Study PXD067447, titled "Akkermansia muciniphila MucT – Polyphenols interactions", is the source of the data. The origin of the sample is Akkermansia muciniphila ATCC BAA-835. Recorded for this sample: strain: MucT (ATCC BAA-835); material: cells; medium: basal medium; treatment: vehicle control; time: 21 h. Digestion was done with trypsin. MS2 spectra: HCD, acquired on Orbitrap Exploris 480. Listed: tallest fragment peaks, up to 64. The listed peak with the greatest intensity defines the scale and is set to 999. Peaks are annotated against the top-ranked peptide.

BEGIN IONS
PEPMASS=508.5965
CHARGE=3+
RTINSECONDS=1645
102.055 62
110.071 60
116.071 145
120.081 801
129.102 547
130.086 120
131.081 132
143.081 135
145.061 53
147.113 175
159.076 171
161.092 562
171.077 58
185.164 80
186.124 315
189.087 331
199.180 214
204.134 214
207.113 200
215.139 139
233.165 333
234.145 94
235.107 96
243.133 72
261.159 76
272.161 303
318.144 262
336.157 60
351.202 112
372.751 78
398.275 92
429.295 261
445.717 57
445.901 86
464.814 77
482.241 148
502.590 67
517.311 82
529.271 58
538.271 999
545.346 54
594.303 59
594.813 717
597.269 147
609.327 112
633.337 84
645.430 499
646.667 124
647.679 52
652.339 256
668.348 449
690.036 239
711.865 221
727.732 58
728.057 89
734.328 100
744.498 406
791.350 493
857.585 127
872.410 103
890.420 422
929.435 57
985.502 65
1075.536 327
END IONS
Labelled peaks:
y1: 147.113
y2: 204.134
y3: 351.202
y4: 482.241
y5: 597.269
y6: 734.328
y7: 791.350
y8: 890.420
y8^2+: 445.717
y10: 1075.536
y10^2+: 538.271
y11^2+: 594.813
y12^2+: 668.348
y12^3+: 445.901
y13^2+: 711.865
b2: 189.087
b3: 336.157
y1-H2O: 129.102
y1-NH3: 130.086
y2-H2O: 186.124
y8-H2O: 872.410
y10-H2O^2+: 529.271
b2-H2O: 171.077
b3-H2O: 318.144
a2: 161.092
precursor-H2O^3+: 502.590
int. SF-CO: 207.113
int. FI-CO: 233.165
int. SF: 235.107
int. FI: 261.159
int. IGKV: 398.275
imm(H): 110.071
imm(F): 120.081
Peptide call: TSFIGKVGHDMFGK
Confidence: 99%
Could also be: none
Mods: none
Chemical formula: C69H106N18O19S
Theoretical neutral mass: 1522.7602 Da
Error: +4.9 ppm
Intensity explained: 67%
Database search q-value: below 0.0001
Residues whose order the peaks leave open: G5-K6